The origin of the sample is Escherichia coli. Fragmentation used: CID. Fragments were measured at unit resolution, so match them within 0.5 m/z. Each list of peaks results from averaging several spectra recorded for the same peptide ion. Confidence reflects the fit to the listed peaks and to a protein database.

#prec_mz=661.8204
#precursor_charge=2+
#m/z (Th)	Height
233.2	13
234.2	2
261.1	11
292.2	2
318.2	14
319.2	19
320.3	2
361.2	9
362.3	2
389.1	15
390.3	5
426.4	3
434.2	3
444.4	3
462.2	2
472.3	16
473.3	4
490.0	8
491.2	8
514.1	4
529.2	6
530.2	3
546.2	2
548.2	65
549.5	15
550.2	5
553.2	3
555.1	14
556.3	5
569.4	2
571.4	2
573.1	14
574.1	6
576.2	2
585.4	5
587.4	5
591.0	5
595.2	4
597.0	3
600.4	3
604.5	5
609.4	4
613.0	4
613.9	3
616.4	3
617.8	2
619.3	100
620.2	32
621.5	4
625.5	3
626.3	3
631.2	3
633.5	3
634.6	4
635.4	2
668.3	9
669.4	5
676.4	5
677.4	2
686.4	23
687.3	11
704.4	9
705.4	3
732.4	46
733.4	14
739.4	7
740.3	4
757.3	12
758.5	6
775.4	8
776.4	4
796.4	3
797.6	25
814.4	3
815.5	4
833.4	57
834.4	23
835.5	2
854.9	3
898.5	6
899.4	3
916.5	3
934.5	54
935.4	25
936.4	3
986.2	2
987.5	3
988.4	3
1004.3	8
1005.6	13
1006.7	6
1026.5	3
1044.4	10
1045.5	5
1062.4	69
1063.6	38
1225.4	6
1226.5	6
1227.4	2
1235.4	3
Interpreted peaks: y3 319.2 | y4 434.2 | y5 491.2 | y6 548.2 | y7 619.3 | y8 732.4 | y9 833.4 | y10 934.5 | y11 1005.6 | y12 1062.4 | b2 261.1 | b3 318.2 | b4 389.1 | b7 704.4 | b8 775.4 | y10-H2O 916.5 | b5-H2O 472.3 | b7-H2O 686.4 | b9-H2O 814.4 | a2 233.2 | a4 361.2 | a5 462.2 | a7 676.4 | b4 13C 390.3 | y7 13C 620.2 | b7-H2O 13C 687.3 | b7 13C 705.4 | y8 13C 733.4 | b8 13C 776.4 | y9 13C 834.4 | y10 13C 935.4 | y11 13C 1006.7 | y12 13C 1063.6
Match: PYGATTIAGGDGSR
Chance of being right: 0.99
Mods: none; Share of listed intensity explained: 69%; Bonds covered: 10 of 13; Species: Escherichia coli